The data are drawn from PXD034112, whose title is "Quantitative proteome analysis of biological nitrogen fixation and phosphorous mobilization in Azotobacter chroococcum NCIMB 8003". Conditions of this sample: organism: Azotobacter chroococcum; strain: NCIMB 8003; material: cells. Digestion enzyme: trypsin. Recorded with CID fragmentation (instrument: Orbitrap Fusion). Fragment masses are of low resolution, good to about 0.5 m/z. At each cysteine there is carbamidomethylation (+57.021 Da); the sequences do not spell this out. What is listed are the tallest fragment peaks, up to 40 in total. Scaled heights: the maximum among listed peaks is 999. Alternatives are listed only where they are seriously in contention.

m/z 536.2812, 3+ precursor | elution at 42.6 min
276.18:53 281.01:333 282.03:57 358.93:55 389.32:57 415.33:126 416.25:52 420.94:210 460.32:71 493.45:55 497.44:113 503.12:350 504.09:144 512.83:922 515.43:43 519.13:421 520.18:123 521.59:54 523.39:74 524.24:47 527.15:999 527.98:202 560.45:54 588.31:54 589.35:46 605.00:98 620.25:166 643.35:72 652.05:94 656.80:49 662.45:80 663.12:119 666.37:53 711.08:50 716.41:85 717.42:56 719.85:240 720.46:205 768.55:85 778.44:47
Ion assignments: 560.45 [y5]; 281.01 [y5^2]; 716.41 [y7 +GV]; 358.93 [y7^2]; 415.33 [y8^2 +L]; 523.39 [y10^2 +SE]; 605.00 [y11^2 +Y]; 662.45 [y12^2 +D]; 719.85 [y13^2 +D]; 768.55 [y14^2 +P]; 512.83 [y14^3]; 778.44 [b7]
First choice: APDDYSELGVTGKVR
Conf.: leaning, 75%
Also possible: APDDYSEIGVTGKVR [doubtful, 20%]
Measured neutral mass: 1605.822 Da